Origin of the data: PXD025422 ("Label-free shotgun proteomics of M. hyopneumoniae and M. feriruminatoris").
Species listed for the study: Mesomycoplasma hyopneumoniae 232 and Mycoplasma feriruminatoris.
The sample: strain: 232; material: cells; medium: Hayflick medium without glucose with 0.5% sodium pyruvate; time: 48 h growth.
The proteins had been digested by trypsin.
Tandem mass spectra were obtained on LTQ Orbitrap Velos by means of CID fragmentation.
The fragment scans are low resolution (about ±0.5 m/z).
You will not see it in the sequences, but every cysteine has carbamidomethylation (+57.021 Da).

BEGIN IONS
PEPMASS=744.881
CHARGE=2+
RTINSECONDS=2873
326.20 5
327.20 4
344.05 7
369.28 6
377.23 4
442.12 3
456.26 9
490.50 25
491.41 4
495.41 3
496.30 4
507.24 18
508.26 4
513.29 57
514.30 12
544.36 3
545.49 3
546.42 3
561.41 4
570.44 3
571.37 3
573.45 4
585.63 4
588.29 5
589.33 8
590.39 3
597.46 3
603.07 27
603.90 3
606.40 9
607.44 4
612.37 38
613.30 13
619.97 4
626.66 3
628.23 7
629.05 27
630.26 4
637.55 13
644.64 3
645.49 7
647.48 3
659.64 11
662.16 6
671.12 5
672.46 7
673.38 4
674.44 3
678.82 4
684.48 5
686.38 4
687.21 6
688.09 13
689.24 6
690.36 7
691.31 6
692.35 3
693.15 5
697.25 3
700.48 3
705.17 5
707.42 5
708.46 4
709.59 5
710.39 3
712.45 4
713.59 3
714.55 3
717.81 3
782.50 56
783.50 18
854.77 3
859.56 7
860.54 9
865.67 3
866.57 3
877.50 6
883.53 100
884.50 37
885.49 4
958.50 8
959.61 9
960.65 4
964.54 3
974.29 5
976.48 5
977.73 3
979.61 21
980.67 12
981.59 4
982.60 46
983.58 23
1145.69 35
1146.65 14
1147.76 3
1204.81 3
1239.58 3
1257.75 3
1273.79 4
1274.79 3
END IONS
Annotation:
ion	m/z
y9+	883.53
y5+	513.29
y8+	782.50
y10+	982.60
y6+	612.37
y9+ isotope	884.50
y11+	1145.69
y10+ isotope	983.58
y8+ isotope	783.50
b4+	507.24
y11+ isotope	1146.65
y12++	637.55
y6+ isotope	613.30
y13++	688.09
y5+ isotope	514.30
b8-NH3+	860.54
b9-NH3+	959.61
b5+	606.40
y4+	456.26
b9-H2O+	958.50
b5-NH3+	589.33
b6-NH3+	690.36
b8-H2O+	859.56
b8+	877.50
y3+	369.28
b5-H2O+	588.29
b3-H2O+	326.20
b9+	976.48
b4+ isotope	508.26
b5+ isotope	607.44
y12+	1273.79
b9-NH3+ isotope	960.65
y5-NH3+	496.30
b12+	1257.75
y10-H2O+	964.54
b5-NH3+ isotope	590.39
y12+ isotope	1274.79
b12-H2O+	1239.58
Best match: NTQYVTGLVGSHGR, probability 0.99
Modifications: none | Elemental formula: C63H101N21O21 | Bond coverage: 11 of 13 | Protein: Transcription termination/antitermination protein NusG (nusG, Q5ZZQ0) | Protein positions: 85-98 | Measured neutral mass: 1487.747 Da